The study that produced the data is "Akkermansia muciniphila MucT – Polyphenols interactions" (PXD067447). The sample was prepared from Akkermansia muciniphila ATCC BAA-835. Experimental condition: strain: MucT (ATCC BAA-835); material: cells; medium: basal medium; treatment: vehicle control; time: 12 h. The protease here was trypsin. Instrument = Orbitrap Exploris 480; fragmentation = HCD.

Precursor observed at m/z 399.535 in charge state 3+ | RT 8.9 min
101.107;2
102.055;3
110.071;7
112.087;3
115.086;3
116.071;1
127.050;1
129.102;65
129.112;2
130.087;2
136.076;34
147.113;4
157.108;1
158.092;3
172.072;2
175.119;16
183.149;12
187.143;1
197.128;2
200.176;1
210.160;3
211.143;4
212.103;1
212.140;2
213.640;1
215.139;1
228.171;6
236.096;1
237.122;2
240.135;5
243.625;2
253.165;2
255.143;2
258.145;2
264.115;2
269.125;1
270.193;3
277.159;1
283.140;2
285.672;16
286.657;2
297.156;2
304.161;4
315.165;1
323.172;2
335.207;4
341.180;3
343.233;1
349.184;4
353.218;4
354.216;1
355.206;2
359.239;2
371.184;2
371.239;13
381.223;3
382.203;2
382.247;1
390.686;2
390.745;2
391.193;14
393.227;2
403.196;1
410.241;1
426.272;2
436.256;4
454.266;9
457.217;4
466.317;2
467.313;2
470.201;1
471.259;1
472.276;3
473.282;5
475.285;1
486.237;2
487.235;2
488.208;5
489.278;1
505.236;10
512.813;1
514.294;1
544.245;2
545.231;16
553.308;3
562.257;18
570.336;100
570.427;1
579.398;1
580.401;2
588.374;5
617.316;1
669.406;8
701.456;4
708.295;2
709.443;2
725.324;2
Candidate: EKITYGNSER
Confidence: 99%
PTMs: none
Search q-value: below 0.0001
Precursor neutral mass: 1195.583 Da
Residues the ladder does not order: E1-K2, I3-T4
Marked peaks:
immonium K: 101.107
a1: 102.055
immonium R-NH3: 112.087
immonium Y: 136.076
y1-H2O: 157.108
y1-NH3: 158.092
y1: 175.119
b2-H2O: 240.135
b2: 258.145
y2: 304.161
a3: 343.233
b3-H2O: 353.218
y3: 391.193
b4-H2O: 454.266
b4: 472.276
y4-NH3: 488.208
y4: 505.236
y5-H2O: 544.245
y5-NH3: 545.231
y5: 562.257
y6-NH3: 708.295
y6: 725.324
Probably co-isolated: KVPNALR/2 at m/z 399.25, with b2 228.171, y3 359.239, y4 473.282, y5 570.336, y6 669.406